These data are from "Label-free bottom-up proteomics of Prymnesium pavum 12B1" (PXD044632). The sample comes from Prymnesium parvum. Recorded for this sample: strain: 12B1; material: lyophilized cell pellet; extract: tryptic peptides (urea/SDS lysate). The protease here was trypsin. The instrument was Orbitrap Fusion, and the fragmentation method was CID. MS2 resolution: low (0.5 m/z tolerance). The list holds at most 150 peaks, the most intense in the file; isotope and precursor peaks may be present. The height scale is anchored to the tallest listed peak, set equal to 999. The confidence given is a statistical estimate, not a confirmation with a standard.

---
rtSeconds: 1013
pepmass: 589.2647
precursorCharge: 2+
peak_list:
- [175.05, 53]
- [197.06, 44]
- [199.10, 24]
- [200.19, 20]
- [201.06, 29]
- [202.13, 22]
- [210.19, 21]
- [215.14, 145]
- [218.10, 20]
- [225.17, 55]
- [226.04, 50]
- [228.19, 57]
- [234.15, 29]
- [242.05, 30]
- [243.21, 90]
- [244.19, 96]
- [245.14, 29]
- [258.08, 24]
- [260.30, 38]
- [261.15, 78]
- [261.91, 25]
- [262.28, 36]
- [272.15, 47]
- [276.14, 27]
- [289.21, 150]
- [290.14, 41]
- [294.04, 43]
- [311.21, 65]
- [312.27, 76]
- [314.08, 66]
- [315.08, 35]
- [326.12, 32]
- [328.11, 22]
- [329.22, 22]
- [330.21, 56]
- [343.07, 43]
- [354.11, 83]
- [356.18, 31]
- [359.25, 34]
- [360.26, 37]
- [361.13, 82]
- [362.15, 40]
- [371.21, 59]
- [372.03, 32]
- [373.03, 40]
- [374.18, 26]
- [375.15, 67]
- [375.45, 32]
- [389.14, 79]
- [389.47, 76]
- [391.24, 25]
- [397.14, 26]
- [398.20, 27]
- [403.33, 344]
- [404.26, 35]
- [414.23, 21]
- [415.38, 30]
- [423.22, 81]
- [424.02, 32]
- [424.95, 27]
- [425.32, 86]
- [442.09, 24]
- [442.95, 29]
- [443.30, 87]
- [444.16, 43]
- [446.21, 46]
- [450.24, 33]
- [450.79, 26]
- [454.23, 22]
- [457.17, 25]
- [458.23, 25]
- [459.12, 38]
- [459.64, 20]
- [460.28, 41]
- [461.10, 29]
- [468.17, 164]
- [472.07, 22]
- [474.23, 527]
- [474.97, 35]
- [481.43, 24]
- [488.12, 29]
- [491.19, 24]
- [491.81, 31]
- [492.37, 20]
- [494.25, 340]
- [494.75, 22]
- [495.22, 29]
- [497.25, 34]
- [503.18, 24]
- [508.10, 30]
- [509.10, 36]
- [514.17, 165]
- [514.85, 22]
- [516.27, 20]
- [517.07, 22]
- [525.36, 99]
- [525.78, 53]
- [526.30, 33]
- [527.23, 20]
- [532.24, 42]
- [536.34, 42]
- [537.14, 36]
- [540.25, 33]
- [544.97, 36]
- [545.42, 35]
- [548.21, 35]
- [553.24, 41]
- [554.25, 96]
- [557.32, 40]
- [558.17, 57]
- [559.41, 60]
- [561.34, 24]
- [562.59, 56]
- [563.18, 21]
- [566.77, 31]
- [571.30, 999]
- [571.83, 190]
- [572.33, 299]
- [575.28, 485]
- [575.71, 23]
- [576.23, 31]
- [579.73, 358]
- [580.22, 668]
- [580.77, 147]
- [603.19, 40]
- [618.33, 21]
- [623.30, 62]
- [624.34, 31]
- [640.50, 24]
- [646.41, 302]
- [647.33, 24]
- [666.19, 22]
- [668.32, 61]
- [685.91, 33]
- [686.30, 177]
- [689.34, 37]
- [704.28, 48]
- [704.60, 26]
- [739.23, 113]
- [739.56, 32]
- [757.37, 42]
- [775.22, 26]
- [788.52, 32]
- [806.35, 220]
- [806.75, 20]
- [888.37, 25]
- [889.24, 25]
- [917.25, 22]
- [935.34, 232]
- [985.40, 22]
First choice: EIEC(+57.02)ATANNR
Match probability: 99%
Mods: carbamidomethylation on C4 | Chemical formula: C45H76N16O19S | Monoisotopic mass: 1176.5193 Da | Bonds covered: 8 of 9 | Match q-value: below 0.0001 | Protein match: DNA damage-binding protein 1 (AB1Y20_023502, A0AB34JEM3) | Residues: 540-549 | Neutral mass: 1176.515 Da
Assigned peaks: 175.05 -> y(1)+, 215.14 -> a(2)+, 225.17 -> b(2)-H2O+, 243.21 -> b(2)+, 289.21 -> y(2)+, 354.11 -> b(3)-H2O+, 403.33 -> y(3)+, 404.26 -> y(3)+ 13C, 468.17 -> y(8)++, 474.23 -> y(4)+, 514.17 -> b(4)-H2O+, 532.24 -> b(4)+, 557.32 -> y(5)-H2O+, 575.28 -> y(5)+, 580.22 -> prec-H2O++, 603.19 -> b(5)+, 646.41 -> y(6)+, 647.33 -> y(6)+ 13C, 686.30 -> b(6)-H2O+, 704.28 -> b(6)+, 757.37 -> b(7)-H2O+, 806.35 -> y(7)+, 935.34 -> y(8)+, 985.40 -> b(9)-H2O+